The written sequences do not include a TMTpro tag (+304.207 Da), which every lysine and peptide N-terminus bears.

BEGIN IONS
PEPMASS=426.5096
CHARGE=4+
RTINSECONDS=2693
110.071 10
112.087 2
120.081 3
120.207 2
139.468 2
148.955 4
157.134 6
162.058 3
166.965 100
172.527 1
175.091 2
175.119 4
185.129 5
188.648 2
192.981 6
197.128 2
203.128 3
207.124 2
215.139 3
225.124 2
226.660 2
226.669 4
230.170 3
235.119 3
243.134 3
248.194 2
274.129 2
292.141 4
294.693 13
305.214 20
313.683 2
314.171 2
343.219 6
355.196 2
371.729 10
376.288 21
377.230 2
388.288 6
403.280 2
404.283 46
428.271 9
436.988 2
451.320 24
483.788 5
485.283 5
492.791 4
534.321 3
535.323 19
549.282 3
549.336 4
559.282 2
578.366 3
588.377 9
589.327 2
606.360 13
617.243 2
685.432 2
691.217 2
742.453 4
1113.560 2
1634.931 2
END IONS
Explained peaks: 451.320 -> y1 +K; 588.377 -> y2 +H; 294.693 -> y2++; 685.432 -> y3 +P; 343.219 -> y3++; 742.453 -> y4 +G; 371.729 -> y4++; 428.271 -> y5++ +L; 492.791 -> y6++ +E; 549.336 -> y7++ +L; 404.283 -> b1 +V; 535.323 -> b2 +M; 606.360 -> b3 +A; 483.788 -> y6-H2O++; 376.288 -> a1; 578.366 -> a3; 157.134 -> internal AL-CO; 185.129 -> internal AL; 207.124 -> internal PH-CO; 215.139 -> internal LE-CO; 225.124 -> internal LE-H2O; 235.119 -> internal PH; 243.134 -> internal LE; 292.141 -> internal GPH; 314.171 -> internal ALE; 110.071 -> immonium H; 305.214 -> intact tag
What it could be:
1) VMALELGPHK: 0.99
Mods: only the fixed ones | Chemical formula: C65[13C]14H133N15[15N]4O19S | Mass error: -0.2 ppm | Bonds covered: 9 of 9 | From protein: L-xylulose reductase (DCXR, Q7Z4W1) | Position in protein: 162-171 | Taxon: Homo sapiens

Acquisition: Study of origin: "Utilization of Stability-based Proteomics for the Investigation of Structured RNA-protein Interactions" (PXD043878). Sample origin: Homo sapiens. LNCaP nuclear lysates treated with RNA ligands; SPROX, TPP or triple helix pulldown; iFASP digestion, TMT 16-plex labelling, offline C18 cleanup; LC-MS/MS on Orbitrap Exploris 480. Sample details: strain: LNCaP; material: nuclear lysate. Protease for the digest: trypsin. Measured on Orbitrap Exploris 480 (HCD).